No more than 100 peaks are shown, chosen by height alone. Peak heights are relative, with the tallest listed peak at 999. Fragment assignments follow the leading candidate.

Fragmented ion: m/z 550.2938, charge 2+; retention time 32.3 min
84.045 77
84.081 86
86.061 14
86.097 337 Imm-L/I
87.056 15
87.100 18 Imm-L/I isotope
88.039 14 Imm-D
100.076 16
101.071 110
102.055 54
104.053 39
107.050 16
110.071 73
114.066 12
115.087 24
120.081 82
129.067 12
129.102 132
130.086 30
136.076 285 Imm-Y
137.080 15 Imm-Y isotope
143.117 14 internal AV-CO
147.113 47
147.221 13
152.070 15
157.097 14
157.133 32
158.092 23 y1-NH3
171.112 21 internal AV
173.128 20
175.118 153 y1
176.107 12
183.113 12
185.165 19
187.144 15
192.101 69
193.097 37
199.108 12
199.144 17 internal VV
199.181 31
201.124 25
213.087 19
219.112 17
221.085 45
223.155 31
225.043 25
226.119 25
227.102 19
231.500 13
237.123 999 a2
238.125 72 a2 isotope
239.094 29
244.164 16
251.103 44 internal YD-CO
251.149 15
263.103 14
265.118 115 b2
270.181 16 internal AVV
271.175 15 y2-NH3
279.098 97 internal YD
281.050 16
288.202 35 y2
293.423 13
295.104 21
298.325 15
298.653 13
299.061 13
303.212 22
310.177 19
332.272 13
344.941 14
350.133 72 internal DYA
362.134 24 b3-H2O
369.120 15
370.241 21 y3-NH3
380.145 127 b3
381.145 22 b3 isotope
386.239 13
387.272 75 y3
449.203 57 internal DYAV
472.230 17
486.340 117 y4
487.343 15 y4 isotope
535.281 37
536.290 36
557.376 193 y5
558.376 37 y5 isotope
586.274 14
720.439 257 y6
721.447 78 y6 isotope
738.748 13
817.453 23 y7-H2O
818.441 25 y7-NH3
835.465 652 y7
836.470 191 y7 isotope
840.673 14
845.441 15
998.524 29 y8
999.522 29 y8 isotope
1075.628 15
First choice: TYDYAVVLR (very high)
Formula: C51H78N12O15
Precursor error: +1.9 ppm
Bond coverage: 8 of 8
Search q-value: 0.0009
From protein: GMP synthase [glutamine-hydrolyzing] (guaA, E6MDI1)
Location: 469-477
Residues the ladder does not order: none

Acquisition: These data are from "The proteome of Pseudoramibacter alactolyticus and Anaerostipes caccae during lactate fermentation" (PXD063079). The study's record names Anaerostipes caccae and Pseudoramibacter alactolyticus. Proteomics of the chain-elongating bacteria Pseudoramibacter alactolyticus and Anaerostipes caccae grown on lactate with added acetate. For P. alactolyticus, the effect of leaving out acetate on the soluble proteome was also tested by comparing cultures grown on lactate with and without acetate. Recorded for this sample: material: cells; time: mid-exponential phase. The proteins underwent trypsin digestion. Mass spectrometer: Q Exactive. Fragmentation method: HCD.